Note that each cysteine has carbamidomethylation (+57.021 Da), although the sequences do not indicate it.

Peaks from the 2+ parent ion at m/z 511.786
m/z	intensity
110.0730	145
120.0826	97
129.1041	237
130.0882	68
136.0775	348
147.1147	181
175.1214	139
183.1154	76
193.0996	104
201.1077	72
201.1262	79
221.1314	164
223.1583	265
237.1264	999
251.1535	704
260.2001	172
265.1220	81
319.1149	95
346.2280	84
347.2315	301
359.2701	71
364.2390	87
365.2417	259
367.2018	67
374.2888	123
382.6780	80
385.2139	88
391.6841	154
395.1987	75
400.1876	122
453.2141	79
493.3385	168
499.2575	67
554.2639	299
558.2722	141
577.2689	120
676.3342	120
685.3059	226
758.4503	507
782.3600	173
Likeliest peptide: TYGENVVLK
ID confidence: 0.99
Modifications: none | Precursor neutral mass: 1021.557 Da
Peak labels:
  129.1041 y1-H2O
  130.0882 y1-NH3
  136.0775 Y immonium
  147.1147 y1
  237.1264 a2
  260.2001 y2
  265.1220 b2
  359.2701 y3
  400.1876 int GENV
  758.4503 y7

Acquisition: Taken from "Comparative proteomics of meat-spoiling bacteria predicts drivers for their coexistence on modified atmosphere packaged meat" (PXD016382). Experimental condition: material: bacterial cells; medium: meat simulation medium; time: exponential growth phase. The proteins underwent trypsin digestion. Data were collected with HCD fragmentation on Q Exactive HF-X.